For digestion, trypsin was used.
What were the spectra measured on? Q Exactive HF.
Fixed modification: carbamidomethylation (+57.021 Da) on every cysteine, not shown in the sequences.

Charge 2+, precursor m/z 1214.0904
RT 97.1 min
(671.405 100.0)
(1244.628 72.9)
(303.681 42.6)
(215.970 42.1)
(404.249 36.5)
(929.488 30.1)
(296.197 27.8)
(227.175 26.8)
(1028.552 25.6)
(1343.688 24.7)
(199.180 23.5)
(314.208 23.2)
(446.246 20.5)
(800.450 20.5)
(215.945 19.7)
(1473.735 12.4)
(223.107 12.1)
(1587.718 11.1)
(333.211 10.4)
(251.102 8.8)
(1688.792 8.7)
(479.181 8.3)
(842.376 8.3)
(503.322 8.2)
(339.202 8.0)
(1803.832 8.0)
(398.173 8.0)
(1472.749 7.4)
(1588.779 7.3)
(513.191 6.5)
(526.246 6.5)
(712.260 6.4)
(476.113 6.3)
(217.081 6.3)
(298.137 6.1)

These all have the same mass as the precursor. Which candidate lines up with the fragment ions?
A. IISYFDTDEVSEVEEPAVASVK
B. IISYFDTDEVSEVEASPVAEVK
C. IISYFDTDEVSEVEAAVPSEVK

Option A.

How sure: firm
Ion assignments: [(333.211, "y3"), (404.249, "y4"), (503.322, "y5"), (671.405, "y7"), (800.450, "y8"), (929.488, "y9"), (1028.552, "y10"), (1244.628, "y12"), (1343.688, "y13"), (1472.749, "y14"), (1688.792, "y16"), (1803.832, "y17"), (227.175, "b2"), (314.208, "b3"), (296.197, "b3-H2O"), (199.180, "a2"), (217.081, "internal DT"), (223.107, "internal SY-CO"), (251.102, "internal SY"), (298.137, "internal EPA"), (339.202, "internal PAVA"), (513.191, "internal SYFD")]